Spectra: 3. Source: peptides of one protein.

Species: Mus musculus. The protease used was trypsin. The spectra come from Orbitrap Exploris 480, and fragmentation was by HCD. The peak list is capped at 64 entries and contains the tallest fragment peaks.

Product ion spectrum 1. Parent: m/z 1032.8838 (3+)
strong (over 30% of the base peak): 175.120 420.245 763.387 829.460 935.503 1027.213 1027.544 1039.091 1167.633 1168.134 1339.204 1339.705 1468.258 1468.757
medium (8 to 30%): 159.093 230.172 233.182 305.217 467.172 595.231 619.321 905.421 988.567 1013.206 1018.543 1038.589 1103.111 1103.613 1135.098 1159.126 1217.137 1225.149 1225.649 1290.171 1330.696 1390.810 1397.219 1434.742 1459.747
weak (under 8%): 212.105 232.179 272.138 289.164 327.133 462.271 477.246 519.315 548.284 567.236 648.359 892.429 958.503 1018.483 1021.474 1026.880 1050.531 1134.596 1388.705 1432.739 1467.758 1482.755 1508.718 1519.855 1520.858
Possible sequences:
#1 (+304.21)-DVEDEETWIREK(+304.21)EPIAASTNR [confident, 99%]
Peaks accounted for:
175.120,y1+
289.164,y2+
477.246,y4+
548.284,y5+
619.321,y6+
829.460,y8+
958.503,y9+
1390.810,y10+
1519.855,y11+
1038.589,y15++
1103.111,y16++
1167.633,y17++
1225.149,y18++
1339.204,y20++
420.245,b1+
519.315,b2+
648.359,b3+
763.387,b4+
892.429,b5+
1021.474,b6+
1134.596,b13++
272.138,y2-NH3+
1159.126,y17-NH3++
1330.696,y20-NH3++
1026.880,p-H2O+++
1027.213,p-NH3+++
159.093,immonium W
305.217,tag ion
1027.544,p-NH3+++ isotope
1039.091,y15++ isotope
1103.613,y16++ isotope
1135.098,b13++ isotope
1168.134,y17++ isotope
1225.649,y18++ isotope
1339.705,y20++ isotope
1520.858,y11+ isotope

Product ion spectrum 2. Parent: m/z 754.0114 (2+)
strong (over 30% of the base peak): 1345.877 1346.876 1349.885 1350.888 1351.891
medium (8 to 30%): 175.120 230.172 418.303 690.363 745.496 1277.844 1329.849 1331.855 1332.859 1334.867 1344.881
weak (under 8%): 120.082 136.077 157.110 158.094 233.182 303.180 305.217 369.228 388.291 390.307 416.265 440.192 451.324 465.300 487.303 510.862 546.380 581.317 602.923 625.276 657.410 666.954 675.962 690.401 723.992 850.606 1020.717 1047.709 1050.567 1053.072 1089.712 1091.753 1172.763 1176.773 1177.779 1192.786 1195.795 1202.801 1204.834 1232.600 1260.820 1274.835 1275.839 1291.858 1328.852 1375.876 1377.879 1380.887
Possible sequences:
#1 (+304.21)-LK(+304.21)GLALQR [confident, 99%]
Peaks accounted for:
175.120,y1+
303.180,y2+
416.265,y3+
487.303,y4+
657.410,y6+
1089.712,y7+
418.303,b1+
850.606,b2+
1020.717,b4+
510.862,b4++
1091.753,b5+
546.380,b5++
1204.834,b6+
602.923,b6++
666.954,b7++
157.110,y1-H2O+
158.094,y1-NH3+
390.307,a1+
745.496,p-NH3++
305.217,tag ion

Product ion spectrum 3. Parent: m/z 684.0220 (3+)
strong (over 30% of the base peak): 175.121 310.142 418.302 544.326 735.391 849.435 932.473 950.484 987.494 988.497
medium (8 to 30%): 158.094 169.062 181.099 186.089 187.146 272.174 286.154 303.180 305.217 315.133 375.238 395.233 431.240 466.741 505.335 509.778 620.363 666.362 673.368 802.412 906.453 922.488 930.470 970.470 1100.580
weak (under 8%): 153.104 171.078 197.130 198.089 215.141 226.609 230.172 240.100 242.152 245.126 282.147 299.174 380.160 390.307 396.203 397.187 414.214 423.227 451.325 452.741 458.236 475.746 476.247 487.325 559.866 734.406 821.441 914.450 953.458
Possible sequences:
#1 (+304.21)-LSDDNTIGQEEIQQR [confident, 99%]
Peaks accounted for:
175.121,y1+
303.180,y2+
431.240,y3+
544.326,y4+
673.368,y5+
802.412,y6+
930.470,y7+
987.494,y8+
1100.580,y9+
418.302,b1+
505.335,b2+
620.363,b3+
735.391,b4+
849.435,b5+
950.484,b6+
158.094,y1-NH3+
286.154,y2-NH3+
414.214,y3-NH3+
970.470,y8-NH3+
487.325,b2-H2O+
932.473,b6-H2O+
390.307,a1+
821.441,a5+
922.488,a6+
186.089,GQ internal
187.146,TI-CO internal
197.130,TI-H2O internal
215.141,TI internal
242.152,IQ internal
299.174,IGQ internal
315.133,GQE internal
305.217,tag ion
988.497,y8+ isotope

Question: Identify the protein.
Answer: Spectrin alpha chain, non-erythrocytic 1 (Sptan1, P16546).